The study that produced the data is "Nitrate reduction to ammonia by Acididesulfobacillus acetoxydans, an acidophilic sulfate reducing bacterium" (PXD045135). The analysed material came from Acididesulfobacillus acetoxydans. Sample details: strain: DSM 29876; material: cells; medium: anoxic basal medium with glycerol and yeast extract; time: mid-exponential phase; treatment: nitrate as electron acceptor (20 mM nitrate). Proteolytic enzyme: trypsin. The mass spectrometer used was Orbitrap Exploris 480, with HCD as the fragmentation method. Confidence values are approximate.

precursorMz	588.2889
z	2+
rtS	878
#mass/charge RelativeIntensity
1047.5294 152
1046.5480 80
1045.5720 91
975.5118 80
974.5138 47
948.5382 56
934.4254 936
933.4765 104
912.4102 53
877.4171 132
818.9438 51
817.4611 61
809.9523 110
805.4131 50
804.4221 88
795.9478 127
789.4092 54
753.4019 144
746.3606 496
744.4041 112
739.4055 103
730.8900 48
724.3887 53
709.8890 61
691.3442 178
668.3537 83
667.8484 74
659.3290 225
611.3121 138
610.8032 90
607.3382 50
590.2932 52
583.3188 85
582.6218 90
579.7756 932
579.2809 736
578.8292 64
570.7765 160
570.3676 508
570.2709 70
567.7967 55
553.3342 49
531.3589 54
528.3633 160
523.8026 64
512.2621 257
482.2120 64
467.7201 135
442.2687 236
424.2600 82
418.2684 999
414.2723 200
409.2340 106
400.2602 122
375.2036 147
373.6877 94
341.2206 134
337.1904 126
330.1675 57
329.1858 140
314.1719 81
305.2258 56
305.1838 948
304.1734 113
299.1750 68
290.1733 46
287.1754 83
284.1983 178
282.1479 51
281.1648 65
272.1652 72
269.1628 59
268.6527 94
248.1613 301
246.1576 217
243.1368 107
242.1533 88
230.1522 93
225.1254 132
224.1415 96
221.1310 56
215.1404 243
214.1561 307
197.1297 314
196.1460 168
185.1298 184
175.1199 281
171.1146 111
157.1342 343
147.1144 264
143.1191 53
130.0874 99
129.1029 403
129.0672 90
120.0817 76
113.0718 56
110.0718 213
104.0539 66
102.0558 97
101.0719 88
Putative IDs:
  QLGMSFHEAR, 99%
Modifications: none; Precursor error: +6.7 ppm; Intensity explained: 37%; Backbone bonds with an ion: 9 of 9; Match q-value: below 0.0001; Source protein: Homeodomain-like (DEACI_0869, A0A8S0XVC5); Neutral mass: 1174.563 Da
Annotated peaks:
  101.0719 a1
  102.0558 imm(E)
  104.0539 imm(M)
  110.0718 imm(H)
  120.0817 imm(F)
  175.1199 y1
  214.1561 a2
  224.1415 b2-18
  225.1254 b2-17
  242.1533 b2
  246.1576 y2
  281.1648 b3-18
  282.1479 b3-17
  299.1750 b3
  330.1675 y5^2
  373.6877 y6^2
  375.2036 y3
  467.7201 y8^2
  512.2621 y4
  579.2809 parent-18^2
  579.7756 parent-17^2
  659.3290 y5
  746.3606 y6
  877.4171 y7
  912.4102 b8-18
  934.4254 y8
  1047.5294 y9
Another precursor seems to contribute: EIEITTDAQR, charge 2, m/z 588.30; its peaks: b2 243.1368, y5 590.2932, y6 691.3442, y7 804.4221, y8 933.4765